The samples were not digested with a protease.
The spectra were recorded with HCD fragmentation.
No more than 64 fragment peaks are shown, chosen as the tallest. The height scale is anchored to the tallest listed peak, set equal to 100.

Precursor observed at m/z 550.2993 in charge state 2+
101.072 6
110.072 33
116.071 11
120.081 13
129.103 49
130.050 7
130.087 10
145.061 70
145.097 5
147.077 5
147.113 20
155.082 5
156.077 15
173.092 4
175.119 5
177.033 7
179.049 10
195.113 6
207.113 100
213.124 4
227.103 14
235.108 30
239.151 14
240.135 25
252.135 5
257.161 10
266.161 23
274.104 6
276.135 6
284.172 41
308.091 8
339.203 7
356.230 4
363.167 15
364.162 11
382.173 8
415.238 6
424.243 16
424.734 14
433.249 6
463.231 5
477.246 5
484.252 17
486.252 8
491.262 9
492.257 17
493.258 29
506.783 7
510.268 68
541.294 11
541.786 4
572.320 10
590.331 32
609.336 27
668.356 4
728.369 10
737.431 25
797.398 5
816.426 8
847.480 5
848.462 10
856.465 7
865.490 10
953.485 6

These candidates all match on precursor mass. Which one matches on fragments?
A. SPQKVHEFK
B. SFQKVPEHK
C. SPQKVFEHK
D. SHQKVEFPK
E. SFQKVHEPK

B.

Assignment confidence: 0.99
Assignments:
101.072 → imm. Q
110.072 → imm. H
120.081 → imm. F
129.103 → y1-H2O
130.087 → y1-NH3
147.113 → y1
207.113 → a2
227.103 → int PE
235.108 → b2
257.161 → int QK
266.161 → y2-H2O
276.135 → int FQ
284.172 → y2
356.230 → int QKV
363.167 → b3
364.162 → int PEH
424.243 → y7-H2O++
424.734 → y7-NH3++
433.249 → y7++
463.231 → int VPEH
477.246 → b8++
491.262 → b4
492.257 → y4-H2O
506.783 → y8++
510.268 → y4
541.294 → precursor-H2O++
541.786 → precursor-NH3++
572.320 → b5-H2O
590.331 → b5
609.336 → y5
737.431 → y6
816.426 → b7
847.480 → y7-H2O
848.462 → y7-NH3
865.490 → y7
953.485 → b8